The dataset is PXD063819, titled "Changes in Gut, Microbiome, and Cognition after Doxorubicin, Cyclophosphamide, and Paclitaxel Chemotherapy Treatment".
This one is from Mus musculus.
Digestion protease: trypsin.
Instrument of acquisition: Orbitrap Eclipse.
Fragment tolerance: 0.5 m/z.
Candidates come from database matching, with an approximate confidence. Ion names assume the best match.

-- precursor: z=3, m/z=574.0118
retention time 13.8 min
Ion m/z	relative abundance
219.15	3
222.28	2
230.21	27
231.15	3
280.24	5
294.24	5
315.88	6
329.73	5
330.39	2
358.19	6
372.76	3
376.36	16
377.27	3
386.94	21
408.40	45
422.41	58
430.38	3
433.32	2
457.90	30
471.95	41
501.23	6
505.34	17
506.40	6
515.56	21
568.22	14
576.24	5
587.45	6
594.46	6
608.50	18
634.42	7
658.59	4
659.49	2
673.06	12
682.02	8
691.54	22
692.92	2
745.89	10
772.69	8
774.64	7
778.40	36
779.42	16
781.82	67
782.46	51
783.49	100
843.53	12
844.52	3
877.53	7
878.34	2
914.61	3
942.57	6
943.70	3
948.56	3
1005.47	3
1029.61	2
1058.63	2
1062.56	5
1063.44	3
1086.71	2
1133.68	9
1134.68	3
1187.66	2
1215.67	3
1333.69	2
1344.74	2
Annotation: 294.24 (b1²⁺), 376.36 (y1), 377.27 (y1 M+1), 386.94 (b4²⁺), 422.41 (b5²⁺), 430.38 (y6-H2O²⁺), 471.95 (b6²⁺), 505.34 (y2), 515.56 (b7²⁺), 568.22 (prec-H2O³⁺), 587.45 (b1), 608.50 (b9²⁺), 634.42 (y3), 658.59 (b2), 659.49 (b2 M+1), 673.06 (b10²⁺), 691.54 (y4), 772.69 (b4), 778.40 (y5), 779.42 (y5 M+1), 843.53 (b5), 844.52 (b5 M+1), 877.53 (y6), 878.34 (y6 M+1), 942.57 (b6), 943.70 (b6 M+1), 948.56 (y7), 1005.47 (y8), 1029.61 (b7), 1062.56 (y9), 1063.44 (y9 M+1), 1086.71 (b8), 1133.68 (y10), 1134.68 (y10 M+1), 1215.67 (b9), 1344.74 (b10)
Candidate: (tmt)-K(tmt)AGGAVSGEEK(tmt)
Confidence: 0.99
Close rivals: n/a
Precursor error: +0.0 ppm | Matched intensity: 49% | Bond coverage: 10 of 10 | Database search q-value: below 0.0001 | Protein's organism: Mus musculus | Measured neutral mass: 1719.014 Da | Residues the ladder does not order: none